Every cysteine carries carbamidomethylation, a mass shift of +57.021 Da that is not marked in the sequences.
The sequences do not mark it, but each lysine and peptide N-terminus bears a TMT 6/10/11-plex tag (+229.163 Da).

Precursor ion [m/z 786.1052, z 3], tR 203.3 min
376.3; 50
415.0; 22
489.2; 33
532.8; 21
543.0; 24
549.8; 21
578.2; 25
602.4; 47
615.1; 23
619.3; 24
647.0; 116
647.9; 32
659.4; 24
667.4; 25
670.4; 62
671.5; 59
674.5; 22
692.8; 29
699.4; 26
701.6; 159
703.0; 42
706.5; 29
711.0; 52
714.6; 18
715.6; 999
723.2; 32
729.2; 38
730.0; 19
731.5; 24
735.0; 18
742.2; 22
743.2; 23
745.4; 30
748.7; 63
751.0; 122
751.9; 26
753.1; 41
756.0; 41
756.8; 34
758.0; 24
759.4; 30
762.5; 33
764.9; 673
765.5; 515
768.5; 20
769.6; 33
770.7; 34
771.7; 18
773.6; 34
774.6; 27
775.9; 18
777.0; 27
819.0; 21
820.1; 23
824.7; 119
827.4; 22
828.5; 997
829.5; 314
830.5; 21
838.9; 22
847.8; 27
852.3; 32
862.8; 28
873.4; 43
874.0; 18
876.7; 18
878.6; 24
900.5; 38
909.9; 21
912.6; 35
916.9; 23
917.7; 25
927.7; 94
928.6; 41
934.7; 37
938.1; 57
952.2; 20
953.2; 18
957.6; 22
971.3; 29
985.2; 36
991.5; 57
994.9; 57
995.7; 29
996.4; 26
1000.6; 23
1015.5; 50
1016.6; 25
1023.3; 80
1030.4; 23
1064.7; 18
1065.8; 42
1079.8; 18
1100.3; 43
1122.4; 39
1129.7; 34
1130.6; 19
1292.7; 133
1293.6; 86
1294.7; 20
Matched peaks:
376.3  y1+ +K
602.4  y3+ +LI
731.5  y4+ +E
828.5  y5+ +P
927.7  y6+ +V
1064.7  y7+ +H
900.5  b6+
1015.5  b7+ +D
1129.7  b8+ +N
1292.7  b9+ +Y
647.0  b9++
715.6  b10++ +H
764.9  b11++ +V
829.5  y5+ isotope
928.6  y6+ isotope
1016.6  b7+ isotope
1130.6  b8+ isotope
1293.6  b9+ isotope
Ranking:
1. GICNLLDNYHVPELIK (0.99)
Modified residues: only the fixed ones
Intensity explained: 53%
Bond coverage: 9 of 15
Organism: Rattus norvegicus

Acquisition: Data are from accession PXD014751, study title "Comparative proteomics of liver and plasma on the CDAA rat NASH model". Sample: Rattus norvegicus. Conditions of this sample: strain: Han Wistar (RjHan:WI); time: 12 weeks on diet; diet: CDAA and CSAA animals mixed in one TMT plex. Protease for the digest: trypsin. How were the spectra acquired? On Orbitrap Fusion Lumos, using CID. The fragment scans are low resolution (about ±0.5 m/z).